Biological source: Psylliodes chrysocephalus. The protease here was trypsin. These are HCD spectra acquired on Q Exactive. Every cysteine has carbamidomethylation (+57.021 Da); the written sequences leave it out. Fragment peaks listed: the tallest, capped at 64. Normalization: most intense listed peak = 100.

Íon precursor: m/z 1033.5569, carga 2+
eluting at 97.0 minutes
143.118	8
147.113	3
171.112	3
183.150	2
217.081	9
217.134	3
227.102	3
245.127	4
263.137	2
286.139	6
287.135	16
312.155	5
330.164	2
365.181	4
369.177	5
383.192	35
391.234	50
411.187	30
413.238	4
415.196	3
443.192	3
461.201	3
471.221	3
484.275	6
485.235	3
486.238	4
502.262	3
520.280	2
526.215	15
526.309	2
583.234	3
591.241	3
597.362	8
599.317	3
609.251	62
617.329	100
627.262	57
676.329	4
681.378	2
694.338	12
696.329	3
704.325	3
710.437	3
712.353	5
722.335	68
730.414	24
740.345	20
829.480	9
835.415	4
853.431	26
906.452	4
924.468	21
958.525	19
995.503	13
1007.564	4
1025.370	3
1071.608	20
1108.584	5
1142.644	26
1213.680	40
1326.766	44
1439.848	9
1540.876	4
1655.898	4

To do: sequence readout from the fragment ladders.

Precursor neutral mass is 2065.099 Da (m/z 1033.5569, charge state 2+).

y ions read from the C-terminal end; the starting point is water plus a proton (19.018):
y1 147.113: +128.095 = K
y3 391.234: +244.121 = tentatively F + P, or L/I + M, order unknown
y4 520.280: +129.046 = E
y5 617.329: +97.049 = P
y6 730.414: +113.085 = L/I
y7 829.480: +99.066 = V
y8 958.525: +129.045 = E
y9 1071.608: +113.083 = L/I
y10 1142.644: +71.036 = A
y11 1213.680: +71.036 = A
y12 1326.766: +113.086 = L/I
y13 1439.848: +113.082 = L/I
Spacing between the final y ion and MH+: 626.26 = a gap, left open

Reading the b ions from the N-terminus, with a proton (1.007) as the start:
b? 411.187: +410.180 = a gap, left open
b? 526.215: +115.028 = D
b? 627.262: +101.047 = T
b? 740.345: +113.083 = L/I
b? 853.431: +113.086 = L/I
b? 924.468: +71.037 = A
b? 995.503: +71.035 = A
b? 1108.584: +113.081 = L/I

Combined: {410.180}DTLLAALEVLPE{244.121}K. These steps give only the mass of each gap. Leu and Ile weigh the same, so both are written L.

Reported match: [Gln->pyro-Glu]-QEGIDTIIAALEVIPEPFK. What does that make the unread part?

410.180: [Gln->pyro-Glu]-QEGI, 410.180 by calculation
244.121: PF, 244.121 by calculation
The whole peptide comes to 2065.098 Da, against 2065.099 measured.

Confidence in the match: secure, 99%
Matched peaks: [(147.113, "y1"), (391.234, "y3"), (520.280, "y4"), (617.329, "y5"), (730.414, "y6"), (829.480, "y7"), (958.525, "y8"), (1071.608, "y9"), (1142.644, "y10"), (1213.680, "y11"), (1326.766, "y12"), (1439.848, "y13"), (411.187, "b4"), (526.215, "b5"), (627.262, "b6"), (740.345, "b7"), (853.431, "b8"), (924.468, "b9"), (995.503, "b10"), (1108.584, "b11"), (502.262, "y4-H2O"), (599.317, "y5-H2O"), (609.251, "b6-H2O"), (722.335, "b7-H2O"), (835.415, "b8-H2O"), (906.452, "b9-H2O"), (383.192, "a4"), (712.353, "a7"), (143.118, "int GI-CO"), (171.112, "int GI"), (217.081, "int DT"), (217.134, "int PF-CO"), (227.102, "int PE"), (245.127, "int PF"), (286.139, "int GID"), (312.155, "int IDT-H2O"), (330.164, "int IDT"), (413.238, "int ALEV"), (471.221, "int PEPF")]